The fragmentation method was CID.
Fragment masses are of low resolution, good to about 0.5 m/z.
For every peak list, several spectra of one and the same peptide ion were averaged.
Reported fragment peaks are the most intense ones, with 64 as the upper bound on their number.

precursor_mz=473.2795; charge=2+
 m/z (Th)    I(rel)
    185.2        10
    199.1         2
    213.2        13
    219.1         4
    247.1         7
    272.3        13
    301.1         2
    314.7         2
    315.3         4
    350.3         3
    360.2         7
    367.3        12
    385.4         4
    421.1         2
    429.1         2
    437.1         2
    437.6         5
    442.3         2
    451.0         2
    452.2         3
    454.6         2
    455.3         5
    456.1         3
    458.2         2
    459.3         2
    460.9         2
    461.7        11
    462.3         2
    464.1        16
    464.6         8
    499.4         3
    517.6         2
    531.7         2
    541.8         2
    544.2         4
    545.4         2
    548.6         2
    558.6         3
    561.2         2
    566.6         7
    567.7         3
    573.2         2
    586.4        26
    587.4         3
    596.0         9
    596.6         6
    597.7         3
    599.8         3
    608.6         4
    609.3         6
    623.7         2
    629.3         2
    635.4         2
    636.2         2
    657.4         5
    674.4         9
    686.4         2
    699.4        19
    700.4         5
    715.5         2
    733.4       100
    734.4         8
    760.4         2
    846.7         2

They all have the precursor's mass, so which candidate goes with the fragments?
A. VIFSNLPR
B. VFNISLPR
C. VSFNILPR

A
b and y ions matched in the spectrum: 11 for A, 8 for B and 5 for C.

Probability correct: 99%
Peak assignments: 185.2 is a2, 213.2 is b2, 272.3 is y2, 360.2 is b3, 367.3 is y3-H2O or y6^2, 385.4 is y3, 464.1 is p-H2O^2, 499.4 is y4, 544.2 is b5-NH3, 561.2 is b5, 586.4 is y5, 587.4 is y5 isotope, 657.4 is b6-NH3, 674.4 is b6, 733.4 is y6, 734.4 is y6 isotope